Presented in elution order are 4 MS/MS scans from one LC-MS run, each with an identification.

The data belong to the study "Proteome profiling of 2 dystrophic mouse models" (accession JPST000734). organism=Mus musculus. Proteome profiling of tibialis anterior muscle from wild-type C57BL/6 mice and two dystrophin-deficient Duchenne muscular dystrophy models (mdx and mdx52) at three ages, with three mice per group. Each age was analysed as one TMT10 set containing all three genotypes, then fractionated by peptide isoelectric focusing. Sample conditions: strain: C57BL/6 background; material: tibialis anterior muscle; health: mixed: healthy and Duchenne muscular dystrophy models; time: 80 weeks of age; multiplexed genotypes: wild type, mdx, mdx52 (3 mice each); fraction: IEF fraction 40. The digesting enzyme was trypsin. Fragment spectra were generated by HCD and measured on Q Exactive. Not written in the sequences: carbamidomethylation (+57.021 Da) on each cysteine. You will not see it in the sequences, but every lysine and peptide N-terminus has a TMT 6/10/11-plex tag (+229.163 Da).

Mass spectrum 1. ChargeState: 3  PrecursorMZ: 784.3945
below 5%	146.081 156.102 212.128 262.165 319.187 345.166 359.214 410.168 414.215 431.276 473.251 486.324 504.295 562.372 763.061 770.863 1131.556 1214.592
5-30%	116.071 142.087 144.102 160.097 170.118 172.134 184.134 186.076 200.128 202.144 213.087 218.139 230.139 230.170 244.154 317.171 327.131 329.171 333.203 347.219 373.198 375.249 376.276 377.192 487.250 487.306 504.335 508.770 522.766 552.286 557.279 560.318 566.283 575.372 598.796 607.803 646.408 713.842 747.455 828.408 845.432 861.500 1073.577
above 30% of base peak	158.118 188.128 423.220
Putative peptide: ERNTDQASM[Oxidation]PDNTAAQK (99%)
Elemental formula: C89[13C]8H161N27[15N]2O36S
Measured neutral mass: 2350.162 Da
Order taken from the database: R2-D5, P10-D11
Labelled peaks:
423.22  b5 2+
575.37  y3
376.28  y1
230.17  cleaved tag
646.41  y4
566.28  b8 2+
504.34  y2
845.43  b5
557.28  b8-H2O 2+
487.25  b6 2+
861.50  y6
1073.58  y8
747.46  y5
327.13  internal PDN
487.31  y2-NH3
522.77  b7 2+
828.41  b5-NH3
763.06  p-CH4SO 3+
359.21  b1
414.22  b5-H2O 2+
1214.59  b9-CH4SO
486.32  y2-H2O
1131.56  b8

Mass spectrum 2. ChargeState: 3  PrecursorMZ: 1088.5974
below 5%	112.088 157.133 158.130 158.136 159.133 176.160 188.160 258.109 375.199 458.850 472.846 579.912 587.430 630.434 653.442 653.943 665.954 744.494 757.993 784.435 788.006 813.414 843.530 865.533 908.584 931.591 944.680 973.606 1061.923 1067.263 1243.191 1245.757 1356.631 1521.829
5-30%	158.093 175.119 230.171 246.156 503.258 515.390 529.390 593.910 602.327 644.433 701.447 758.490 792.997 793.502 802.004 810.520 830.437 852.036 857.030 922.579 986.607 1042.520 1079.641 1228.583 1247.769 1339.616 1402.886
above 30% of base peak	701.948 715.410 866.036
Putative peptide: KKLETDISQIQGEM[Oxidation]EDIVQEAR (99%)
Elemental formula: C131[13C]12H242N33[15N]3O47S
Measured neutral mass: 3262.770 Da
Order taken from the database: G12-E13, M14-E15
Labelled peaks:
701.95  b6 2+
715.41  y6
866.04  b9 2+
246.16  y2
593.91  b4 2+
830.44  y7
230.17  cleaved tag
922.58  b10 2+
175.12  y1
857.03  b9-H2O 2+
503.26  y4
802.00  b8 2+
602.33  y5
793.50  b8-H2O 2+ iso1
1228.58  y11-CH4SO
986.61  b11 2+
793.00  b8-H2O 2+
758.49  b7 2+
1402.89  b6
529.39  b3 2+
644.43  b5 2+
1042.52  y9-CH4SO
158.09  y1-NH3
1079.64  b13 2+
587.43  b1
1067.26  p-CH4SO 3+
813.41  y7-NH3
375.20  y3
258.11  internal QE
944.68  b2
472.85  b2 2+
112.09  imm. R-NH3

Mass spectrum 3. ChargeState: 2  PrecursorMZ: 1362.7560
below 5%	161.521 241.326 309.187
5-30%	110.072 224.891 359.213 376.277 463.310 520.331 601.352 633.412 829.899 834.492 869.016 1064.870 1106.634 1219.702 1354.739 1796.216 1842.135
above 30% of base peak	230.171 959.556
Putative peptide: EKGADFLVTEVENGGSLGSK (90%)
Elemental formula: C111[13C]12H201N26[15N]3O39
From protein: Pyruvate kinase PKM (Pkm, P52480)
Organism: Mus musculus
Measured neutral mass: 2723.497 Da
Order taken from the database: K2-D5, V8-N13, G14-S16
Labelled peaks:
230.17  cleaved tag
959.56  b5
520.33  y3
376.28  y1
633.41  y4
1106.63  b6
834.49  y7
463.31  y2
601.35  internal KGAD
1219.70  b7
359.21  b1

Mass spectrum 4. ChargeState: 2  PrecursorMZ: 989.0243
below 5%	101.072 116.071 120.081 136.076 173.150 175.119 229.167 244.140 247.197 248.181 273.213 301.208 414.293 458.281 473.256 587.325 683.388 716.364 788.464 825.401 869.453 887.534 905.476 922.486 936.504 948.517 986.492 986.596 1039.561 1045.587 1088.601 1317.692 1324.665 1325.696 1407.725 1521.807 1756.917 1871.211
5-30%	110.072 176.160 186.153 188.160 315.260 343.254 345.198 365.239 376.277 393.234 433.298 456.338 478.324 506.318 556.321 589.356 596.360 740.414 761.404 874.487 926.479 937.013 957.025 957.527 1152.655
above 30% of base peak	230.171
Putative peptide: YLM[Oxidation]GDLLGEGSYGK (99%)
Elemental formula: C83[13C]8H143N17[15N]2O27S
From protein: Serine/threonine-protein kinase STK11 (Stk11, Q9WTK7)
Organism: Mus musculus
Measured neutral mass: 1976.034 Da
Order taken from the database: M3-D5
Labelled peaks:
230.17  cleaved tag
393.23  b1
761.40  b5-CH4SO
365.24  a1
506.32  b2
376.28  y1
926.48  y7
433.30  y2
740.41  y5
957.03  p-CH4SO 2+
596.36  y3
478.32  a2
874.49  b6-CH4SO
1152.66  y9
589.36  b3-CH4SO
1039.56  y8
136.08  imm. Y
1317.69  b11-CH4SO
869.45  y6
825.40  b5
1407.73  y12-CH4SO
683.39  y4